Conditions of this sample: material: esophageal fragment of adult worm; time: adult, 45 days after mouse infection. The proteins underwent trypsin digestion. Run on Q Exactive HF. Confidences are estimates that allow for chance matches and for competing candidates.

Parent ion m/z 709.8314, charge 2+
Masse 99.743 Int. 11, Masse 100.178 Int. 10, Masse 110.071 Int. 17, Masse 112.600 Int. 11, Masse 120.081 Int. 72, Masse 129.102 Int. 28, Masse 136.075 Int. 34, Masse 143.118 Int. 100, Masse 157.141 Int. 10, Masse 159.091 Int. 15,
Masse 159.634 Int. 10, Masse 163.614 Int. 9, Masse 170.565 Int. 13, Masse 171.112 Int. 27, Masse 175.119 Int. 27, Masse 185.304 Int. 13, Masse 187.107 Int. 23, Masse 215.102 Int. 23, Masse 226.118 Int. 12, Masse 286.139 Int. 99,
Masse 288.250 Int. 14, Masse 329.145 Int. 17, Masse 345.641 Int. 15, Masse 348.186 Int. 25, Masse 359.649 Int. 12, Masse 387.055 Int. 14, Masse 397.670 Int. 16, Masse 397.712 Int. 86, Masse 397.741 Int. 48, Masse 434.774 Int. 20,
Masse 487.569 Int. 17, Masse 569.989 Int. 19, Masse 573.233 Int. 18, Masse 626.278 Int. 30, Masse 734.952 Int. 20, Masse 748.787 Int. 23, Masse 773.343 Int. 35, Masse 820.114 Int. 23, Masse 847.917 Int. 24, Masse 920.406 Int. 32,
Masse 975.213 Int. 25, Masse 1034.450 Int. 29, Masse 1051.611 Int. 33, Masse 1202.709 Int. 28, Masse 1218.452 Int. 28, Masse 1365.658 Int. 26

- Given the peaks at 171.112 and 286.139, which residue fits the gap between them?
  Gap of 115.027 observed, consistent with residue mass 115.027 for aspartate (D).

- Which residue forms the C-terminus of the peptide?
  That is lysine (K).

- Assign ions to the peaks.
  120.081 imm. F; 129.102 y1-H2O; 136.075 imm. Y; 143.118 a2; 171.112 b2; 286.139 b3; 329.145 int(DVN); 348.186 y3; 573.233 int(FFYD); 626.278 y5; 773.343 y6; 920.406 y7; 1034.450 y8

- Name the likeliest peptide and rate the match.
  AVDVNFFYDSNK
P(correct): 0.99
Also possible: none close

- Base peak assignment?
  m/z: 143.118 | Ion: a2 | Description: the first 2 residues (AV), charge 1+, minus CO